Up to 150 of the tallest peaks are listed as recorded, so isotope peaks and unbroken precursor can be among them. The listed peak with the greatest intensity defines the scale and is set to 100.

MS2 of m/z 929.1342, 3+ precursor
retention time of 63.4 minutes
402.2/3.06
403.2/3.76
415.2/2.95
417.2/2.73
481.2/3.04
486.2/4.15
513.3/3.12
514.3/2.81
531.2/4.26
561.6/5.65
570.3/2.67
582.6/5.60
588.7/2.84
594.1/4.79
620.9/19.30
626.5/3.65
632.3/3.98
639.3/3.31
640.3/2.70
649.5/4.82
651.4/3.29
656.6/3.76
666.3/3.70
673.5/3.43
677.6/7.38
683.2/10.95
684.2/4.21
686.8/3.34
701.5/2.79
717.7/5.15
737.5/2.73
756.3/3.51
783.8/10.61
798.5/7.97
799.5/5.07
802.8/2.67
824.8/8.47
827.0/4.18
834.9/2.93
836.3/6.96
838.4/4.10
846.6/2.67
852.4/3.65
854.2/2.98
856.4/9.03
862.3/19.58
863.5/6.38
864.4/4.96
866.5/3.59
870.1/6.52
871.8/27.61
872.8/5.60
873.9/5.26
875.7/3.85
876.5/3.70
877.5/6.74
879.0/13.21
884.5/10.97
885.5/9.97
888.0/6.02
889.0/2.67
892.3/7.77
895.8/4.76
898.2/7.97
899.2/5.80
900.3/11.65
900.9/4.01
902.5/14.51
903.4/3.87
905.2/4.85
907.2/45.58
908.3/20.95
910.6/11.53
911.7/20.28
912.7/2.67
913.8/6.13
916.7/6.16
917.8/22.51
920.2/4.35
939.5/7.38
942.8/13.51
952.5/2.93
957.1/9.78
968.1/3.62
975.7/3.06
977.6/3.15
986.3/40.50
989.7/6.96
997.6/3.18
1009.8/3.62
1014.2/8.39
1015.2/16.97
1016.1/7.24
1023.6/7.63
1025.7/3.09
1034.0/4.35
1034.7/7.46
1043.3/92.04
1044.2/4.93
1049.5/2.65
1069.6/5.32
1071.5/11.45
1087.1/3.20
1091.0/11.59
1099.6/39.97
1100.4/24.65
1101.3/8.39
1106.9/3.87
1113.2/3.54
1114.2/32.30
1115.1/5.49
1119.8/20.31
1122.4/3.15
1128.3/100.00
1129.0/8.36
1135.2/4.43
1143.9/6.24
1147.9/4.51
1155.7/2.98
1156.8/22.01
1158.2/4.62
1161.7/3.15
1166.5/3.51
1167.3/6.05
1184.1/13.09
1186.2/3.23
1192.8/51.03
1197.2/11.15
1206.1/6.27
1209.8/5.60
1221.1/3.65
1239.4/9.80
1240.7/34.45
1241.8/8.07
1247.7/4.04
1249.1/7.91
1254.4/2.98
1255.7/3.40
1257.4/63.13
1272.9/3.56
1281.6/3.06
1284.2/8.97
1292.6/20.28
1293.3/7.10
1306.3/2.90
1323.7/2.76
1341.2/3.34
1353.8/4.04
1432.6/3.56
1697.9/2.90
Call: NSAEEGLNSAASTTVLPFGHIQC(+57.02)LLR, 99%
Elemental formula: C119H193N35O40S
Calculated monoisotopic mass: 2784.3865 Da
Protein: Uncharacterized protein (Tb05.28F8.800, Q57W22)
Position in protein: 341-366
Protein's organism: Trypanosoma brucei
Order not shown by the fragments: N1-S2, S12-V15, P17-G19, H20-R26
Ion assignments: 1128.3 -> y(21) 2+, 1043.3 -> y(19) 2+, 1257.4 -> y(23) 2+, 1192.8 -> y(22) 2+, 907.2 -> y(16) 2+, 986.3 -> y(18) 2+, 1099.6 -> y(20) 2+, 1240.7 -> y(10), 871.8 -> y(15) 2+, 1292.6 -> y(24) 2+, 620.9 -> y(10) 2+, 902.5 -> b(9), 942.8 -> y(17) 2+, 1091.0 -> y(20)-NH3 2+ or y(20)-H2O 2+, 884.5 -> b(9)-H2O, 683.2 -> b(7)-H2O, 1241.8 -> y(10) iso1, 939.5 -> y(7), 531.2 -> b(5), 1353.8 -> y(11), 903.4 -> b(9) iso1, 1432.6 -> b(15), 402.2 -> b(4)

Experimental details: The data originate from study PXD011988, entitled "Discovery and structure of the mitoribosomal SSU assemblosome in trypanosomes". The sample comes from Trypanosoma brucei brucei TREU927. For digestion, trypsin was used. Measurements were performed with LTQ Orbitrap Elite as the instrument. Fragment m/z values are accurate only to about 0.5.